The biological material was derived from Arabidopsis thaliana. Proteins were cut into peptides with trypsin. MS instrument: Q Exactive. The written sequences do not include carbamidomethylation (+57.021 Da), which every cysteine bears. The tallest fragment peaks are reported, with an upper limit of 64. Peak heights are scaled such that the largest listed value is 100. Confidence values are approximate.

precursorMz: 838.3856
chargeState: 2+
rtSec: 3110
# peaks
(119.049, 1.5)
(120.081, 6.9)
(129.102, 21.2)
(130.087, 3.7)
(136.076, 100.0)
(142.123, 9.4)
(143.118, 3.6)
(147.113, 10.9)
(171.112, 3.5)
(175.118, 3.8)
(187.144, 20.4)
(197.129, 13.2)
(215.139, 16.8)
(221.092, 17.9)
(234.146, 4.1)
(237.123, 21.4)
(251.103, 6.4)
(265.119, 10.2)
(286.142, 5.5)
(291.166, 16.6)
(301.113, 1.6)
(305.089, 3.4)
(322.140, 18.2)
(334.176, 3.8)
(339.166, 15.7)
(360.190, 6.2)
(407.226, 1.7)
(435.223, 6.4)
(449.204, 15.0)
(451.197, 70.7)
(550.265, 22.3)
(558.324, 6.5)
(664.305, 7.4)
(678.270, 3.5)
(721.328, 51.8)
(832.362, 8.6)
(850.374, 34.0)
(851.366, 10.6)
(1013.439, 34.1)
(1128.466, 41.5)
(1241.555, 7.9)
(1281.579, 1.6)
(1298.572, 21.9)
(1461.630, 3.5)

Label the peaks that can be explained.
y1 = 147.113, y2 = 234.146, y3 = 291.166, y4 = 451.197, y5 = 550.265, y6 = 664.305, y7 = 721.328, y8 = 850.374, y9 = 1013.439, y10 = 1128.466, y11 = 1241.555, y12 = 1298.572, y13 = 1461.630, b2 = 215.139, b4 = 435.223, y1-H2O = 129.102, y1-NH3 = 130.087, y8-H2O = 832.362, b2-H2O = 197.129, b3-H2O = 360.190, a2 = 187.144, a4 = 407.226, int GL-CO = 143.118, int GL = 171.112, int YG = 221.092, int TY-CO = 237.123, int TY = 265.119, int GLD = 286.142, int EGN = 301.113, int CGS = 305.089, int TYG = 322.140, int YGL = 334.176, int YGLD = 449.204, imm(Y) = 136.076

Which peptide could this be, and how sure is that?
LTYGLDYEGNVCGSK
Match probability: 0.99
Other candidates: -

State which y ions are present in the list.
y1, y2, y3, y4, y5, y6, y7, y8, y9, y10, y11, y12 and y13.